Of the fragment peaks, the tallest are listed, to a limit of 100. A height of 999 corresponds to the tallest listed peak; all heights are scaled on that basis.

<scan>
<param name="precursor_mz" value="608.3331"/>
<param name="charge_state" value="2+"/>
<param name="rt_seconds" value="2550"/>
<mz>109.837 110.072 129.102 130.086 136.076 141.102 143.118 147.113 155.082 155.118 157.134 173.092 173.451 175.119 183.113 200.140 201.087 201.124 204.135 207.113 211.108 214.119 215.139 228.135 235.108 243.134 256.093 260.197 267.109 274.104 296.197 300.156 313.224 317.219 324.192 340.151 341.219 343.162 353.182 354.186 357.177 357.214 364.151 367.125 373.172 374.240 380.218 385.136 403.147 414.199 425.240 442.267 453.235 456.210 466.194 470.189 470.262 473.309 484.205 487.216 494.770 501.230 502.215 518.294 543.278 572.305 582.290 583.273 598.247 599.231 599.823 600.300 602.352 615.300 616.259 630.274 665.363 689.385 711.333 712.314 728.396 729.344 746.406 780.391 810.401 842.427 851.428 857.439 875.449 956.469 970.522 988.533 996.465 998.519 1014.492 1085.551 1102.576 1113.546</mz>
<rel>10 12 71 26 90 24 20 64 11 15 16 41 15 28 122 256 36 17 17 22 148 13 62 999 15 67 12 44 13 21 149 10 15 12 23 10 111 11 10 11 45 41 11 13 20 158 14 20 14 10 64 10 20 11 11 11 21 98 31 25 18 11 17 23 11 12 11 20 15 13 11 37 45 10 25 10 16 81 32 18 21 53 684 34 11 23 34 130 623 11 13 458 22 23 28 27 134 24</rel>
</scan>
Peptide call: INIEGSEVNIK, almost certain, 99%
Modified residues: none | Calculated monoisotopic mass: 1214.6507 Da | Matched intensity: 77% | Backbone bonds with an ion: 10 of 10 | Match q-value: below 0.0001 | Species: Sulfurospirillum multivorans
Interpreted peaks:
129.102: y1-H2O
130.086: y1-NH3
147.113: y1
200.140: a2
211.108: b2-NH3
214.119: int(VN)
215.139: int(IE-CO)
228.135: b2
243.134: int(IE)
256.093: int(EGS-H2O)
260.197: y2
274.104: int(EGS)
300.156: int(IEG)
313.224: a3
324.192: b3-NH3
341.219: b3
343.162: int(EVN)
357.177: int(NIE)
357.214: y3-NH3
373.172: int(GSEV)
374.240: y3
403.147: int(EGSE)
414.199: int(NIEG)
442.267: a4
453.235: b4-NH3
470.262: b4
473.309: y4
494.770: y9++
543.278: y10-NH3++
599.823: precursor-NH3++
602.352: y5
689.385: y6
728.396: y7-H2O
746.406: y7
842.427: b8
857.439: y8-H2O
875.449: y8
956.469: b9
970.522: y9-H2O
988.533: y9
1085.551: y10-NH3
1102.576: y10

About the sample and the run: The study's record names Sulfurospirillum multivorans and Sulfurospirillum cavolei NBRC 109482. Sample conditions: material: cells; extract: crude extract, short SDS gel cleanup. Digestion: trypsin. These are HCD spectra acquired on Orbitrap Fusion.